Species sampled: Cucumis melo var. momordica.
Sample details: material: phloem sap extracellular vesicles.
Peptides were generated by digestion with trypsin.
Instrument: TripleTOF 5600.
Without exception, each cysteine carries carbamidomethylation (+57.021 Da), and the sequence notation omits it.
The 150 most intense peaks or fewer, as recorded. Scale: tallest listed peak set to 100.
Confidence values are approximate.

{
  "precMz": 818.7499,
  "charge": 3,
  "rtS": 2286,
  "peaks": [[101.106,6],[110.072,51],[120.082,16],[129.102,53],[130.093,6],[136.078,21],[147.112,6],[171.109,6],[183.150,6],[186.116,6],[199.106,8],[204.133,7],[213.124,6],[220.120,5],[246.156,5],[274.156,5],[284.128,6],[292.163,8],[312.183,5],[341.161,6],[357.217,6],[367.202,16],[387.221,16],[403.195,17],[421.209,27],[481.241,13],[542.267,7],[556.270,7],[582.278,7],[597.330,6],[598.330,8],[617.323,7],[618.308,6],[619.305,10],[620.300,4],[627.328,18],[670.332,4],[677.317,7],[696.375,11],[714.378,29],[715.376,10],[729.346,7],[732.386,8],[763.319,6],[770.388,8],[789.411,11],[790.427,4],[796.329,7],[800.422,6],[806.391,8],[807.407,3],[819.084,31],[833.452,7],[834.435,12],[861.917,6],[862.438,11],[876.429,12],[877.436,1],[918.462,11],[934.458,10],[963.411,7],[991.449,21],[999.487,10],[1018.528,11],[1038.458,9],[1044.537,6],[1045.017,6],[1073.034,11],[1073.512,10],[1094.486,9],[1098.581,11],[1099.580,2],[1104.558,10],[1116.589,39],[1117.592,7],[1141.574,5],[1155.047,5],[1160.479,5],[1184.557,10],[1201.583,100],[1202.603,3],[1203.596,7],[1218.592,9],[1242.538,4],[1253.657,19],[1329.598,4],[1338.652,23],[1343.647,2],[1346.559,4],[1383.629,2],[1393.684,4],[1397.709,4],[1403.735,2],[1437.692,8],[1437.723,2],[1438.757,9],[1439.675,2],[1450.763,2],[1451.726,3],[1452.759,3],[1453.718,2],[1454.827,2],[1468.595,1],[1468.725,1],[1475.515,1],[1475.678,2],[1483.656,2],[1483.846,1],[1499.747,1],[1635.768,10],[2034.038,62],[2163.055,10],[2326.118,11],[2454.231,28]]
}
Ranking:
- KYEPTIGVEVHPLDFFTNYGK [almost certain, 99%]
Theoretical neutral mass: 2453.2267 Da
Precursor mass error: +0.5 ppm
Explained intensity: 65%
Bonds covered: 18 of 20
From protein: GTP-binding nuclear protein (E6C27_scaffold82G002750, A0A5A7VGD9)
Position in protein: 41-61
Measured neutral mass: 2453.228 Da
Order not shown by the fragments: P4-T5, V8-E9
Peak labels: 101.106 -> a1, 110.072 -> Imm-H, 120.082 -> Imm-F, 129.102 -> y1-18, 136.078 -> Imm-Y, 147.112 -> y1, 199.106 -> int PT, 204.133 -> y2, 274.156 -> b2-18, 292.163 -> b2, 367.202 -> y3, 403.195 -> b3-18, 421.209 -> b3, 481.241 -> y4, 582.278 -> y5, 619.305 -> b5, 627.328 -> b11^2, 714.378 -> b6-18, 715.376 -> b6-18 iso1, 729.346 -> y6, 732.386 -> b6, 789.411 -> b7, 861.917 -> y15^2, 876.429 -> y7, 877.436 -> y7 iso1, 918.462 -> y16^2, 991.449 -> y8, 1044.537 -> b18^2, 1073.034 -> y19-18^2, 1073.512 -> y19-17^2, 1098.581 -> b10-18, 1099.580 -> b10-18 iso1, 1104.558 -> y9, 1116.589 -> b10, 1117.592 -> b10 iso1, 1155.047 -> y20-17^2, 1184.557 -> y10-17, 1201.583 -> y10, 1253.657 -> b11, 1338.652 -> y11, 1437.723 -> y12, 2034.038 -> y18, 2163.055 -> y19, 2326.118 -> y20, 2454.231 -> prec